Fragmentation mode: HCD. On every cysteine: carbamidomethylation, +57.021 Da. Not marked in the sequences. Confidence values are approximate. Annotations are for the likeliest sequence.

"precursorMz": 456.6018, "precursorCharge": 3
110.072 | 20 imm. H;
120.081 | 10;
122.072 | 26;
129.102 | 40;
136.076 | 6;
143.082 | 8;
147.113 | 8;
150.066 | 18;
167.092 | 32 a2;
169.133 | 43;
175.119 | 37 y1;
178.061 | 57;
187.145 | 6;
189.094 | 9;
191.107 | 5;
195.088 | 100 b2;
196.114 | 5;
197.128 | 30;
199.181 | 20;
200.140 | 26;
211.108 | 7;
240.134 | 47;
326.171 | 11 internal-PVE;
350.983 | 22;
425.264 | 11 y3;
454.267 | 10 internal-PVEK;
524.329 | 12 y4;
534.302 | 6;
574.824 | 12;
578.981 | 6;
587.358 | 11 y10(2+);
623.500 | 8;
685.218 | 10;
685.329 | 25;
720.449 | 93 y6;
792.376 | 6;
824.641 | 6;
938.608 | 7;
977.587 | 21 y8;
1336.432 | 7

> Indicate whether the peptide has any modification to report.
No, nothing to report.

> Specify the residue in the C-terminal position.
Arginine (R)

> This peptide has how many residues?
Residues: 12.

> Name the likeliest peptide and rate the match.
GHPVEKPVVLHR
Confidence: secure
Other candidates: none close

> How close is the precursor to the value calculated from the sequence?
m/z (calc) = 456.6017; error = +0.2 ppm.

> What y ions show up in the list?
y1, y3, y4, y6, y8 and y10.